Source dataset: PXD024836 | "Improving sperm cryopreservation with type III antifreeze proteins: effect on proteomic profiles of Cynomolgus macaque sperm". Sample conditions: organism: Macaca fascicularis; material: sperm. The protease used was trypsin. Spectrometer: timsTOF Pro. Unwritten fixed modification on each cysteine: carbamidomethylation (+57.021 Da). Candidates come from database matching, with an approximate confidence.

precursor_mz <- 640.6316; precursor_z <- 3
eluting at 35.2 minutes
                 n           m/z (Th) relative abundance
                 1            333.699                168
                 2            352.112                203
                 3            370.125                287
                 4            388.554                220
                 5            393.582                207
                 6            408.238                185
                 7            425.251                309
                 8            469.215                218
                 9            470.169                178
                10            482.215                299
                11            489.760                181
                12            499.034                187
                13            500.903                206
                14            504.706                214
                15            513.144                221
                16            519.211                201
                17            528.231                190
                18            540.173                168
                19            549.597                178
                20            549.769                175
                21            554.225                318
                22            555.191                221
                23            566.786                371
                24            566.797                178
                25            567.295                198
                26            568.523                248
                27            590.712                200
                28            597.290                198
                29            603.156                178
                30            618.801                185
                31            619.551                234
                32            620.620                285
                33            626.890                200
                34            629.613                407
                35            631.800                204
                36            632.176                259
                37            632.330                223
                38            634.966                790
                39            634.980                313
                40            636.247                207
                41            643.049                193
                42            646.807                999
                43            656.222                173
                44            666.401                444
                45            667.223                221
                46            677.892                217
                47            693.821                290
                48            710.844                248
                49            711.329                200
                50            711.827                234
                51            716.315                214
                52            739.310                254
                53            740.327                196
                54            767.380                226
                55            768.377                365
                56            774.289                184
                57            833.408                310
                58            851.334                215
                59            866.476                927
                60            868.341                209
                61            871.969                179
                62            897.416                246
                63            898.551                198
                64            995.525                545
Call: QEELQCHEAELQHLR (0.99)
Mods: only the fixed ones; Elemental formula: C79H126N26O28S; Calculated monoisotopic mass: 1918.8956 Da; Error: -11.8 ppm; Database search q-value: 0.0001; Precursor neutral mass: 1918.873 Da; Peptide ends: one end was not made by the enzyme; Order not fixed by the main ion series: Q1-E3, A9-E10, L11-R15
Assignments:
370.13,b3-NH3
408.24,y3-NH3
482.22,b4-H2O
489.76,y8-NH3^2
519.21,b8-NH3^2
554.23,b9-H2O^2
566.80,y9^2
567.30,y9^2+i
634.97,parent-NH3^3
646.81,y10^2
666.40,y5
710.84,y11^2
739.31,b12-H2O^2
767.38,y12^2
866.48,y7
995.53,y8